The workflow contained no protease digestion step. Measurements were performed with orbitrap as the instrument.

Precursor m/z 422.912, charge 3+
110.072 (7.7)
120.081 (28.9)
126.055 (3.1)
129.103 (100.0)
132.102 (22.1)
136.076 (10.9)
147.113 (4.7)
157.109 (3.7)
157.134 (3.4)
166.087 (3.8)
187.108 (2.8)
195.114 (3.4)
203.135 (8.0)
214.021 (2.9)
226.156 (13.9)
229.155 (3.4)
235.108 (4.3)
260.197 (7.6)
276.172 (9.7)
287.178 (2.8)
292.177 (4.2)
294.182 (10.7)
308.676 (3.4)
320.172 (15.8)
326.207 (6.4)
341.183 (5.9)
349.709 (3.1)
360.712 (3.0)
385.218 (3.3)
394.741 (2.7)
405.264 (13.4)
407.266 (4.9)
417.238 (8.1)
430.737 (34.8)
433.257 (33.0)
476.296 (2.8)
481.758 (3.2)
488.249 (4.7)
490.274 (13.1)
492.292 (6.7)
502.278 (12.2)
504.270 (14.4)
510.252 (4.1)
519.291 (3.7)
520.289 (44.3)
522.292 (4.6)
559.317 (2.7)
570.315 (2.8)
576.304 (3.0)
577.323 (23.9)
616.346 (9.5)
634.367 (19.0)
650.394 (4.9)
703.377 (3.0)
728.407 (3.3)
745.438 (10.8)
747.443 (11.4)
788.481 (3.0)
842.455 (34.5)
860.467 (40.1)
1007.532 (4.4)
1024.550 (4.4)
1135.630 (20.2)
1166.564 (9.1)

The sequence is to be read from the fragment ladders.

The neutral mass of the precursor (m/z 422.912, 3+) is 1265.714 Da.

y ions: C-terminus first, starting mass water plus a proton (19.018):
y1 132.102: +113.084 = L/I
y2 260.197: +128.095 = K
y3 407.266: +147.069 = F
y4 522.292: +115.026 = D
y5 650.394: +128.102 = K
y6 747.443: +97.049 = P
Last y ion to MH+: 519.28 = residues left unassigned

In the b series, reading runs from the N-terminus and begins at a proton (1.007):
b2 320.172: +319.165 = maybe R + Y; order not shown
b3 433.257: +113.085 = L/I
b4 520.289: +87.032 = S
b6 745.438: +225.149 = maybe K + P; order not shown
b7 860.467: +115.029 = D
b8 1007.532: +147.065 = F
b9 1135.630: +128.098 = K
Gap between the last b ion and the whole peptide (MH+, less water): 113.08 = L/I

Result: <319.165>LSPKDFKL, incomplete where a mass is shown. Each L may be isoleucine.

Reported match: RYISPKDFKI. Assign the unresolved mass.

RY accounts for the 319.165 gap (calc. 319.164).
Whole peptide: calculated 1265.713 Da, measured 1265.714.

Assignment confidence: near certain
Peak annotations: {"120.08": "imm(F)", "132.10": "y1", "136.08": "imm(Y)", "226.16": "int PK", "260.20": "y2", "276.17": "int FK", "292.18": "a2", "320.17": "b2", "341.18": "int PKD", "405.26": "a3", "407.27": "y3", "417.24": "parent-17^3", "430.74": "b7^2", "433.26": "b3", "488.25": "int PKDF", "492.29": "a4", "502.28": "b4-18", "504.27": "b8^2", "519.29": "int KDFK", "520.29": "b4", "522.29": "y4", "559.32": "b9-18^2", "616.35": "int PKDFK", "650.39": "y5", "728.41": "b6-17", "745.44": "b6", "747.44": "y6", "842.46": "b7-18", "860.47": "b7", "1007.53": "b8", "1135.63": "b9"}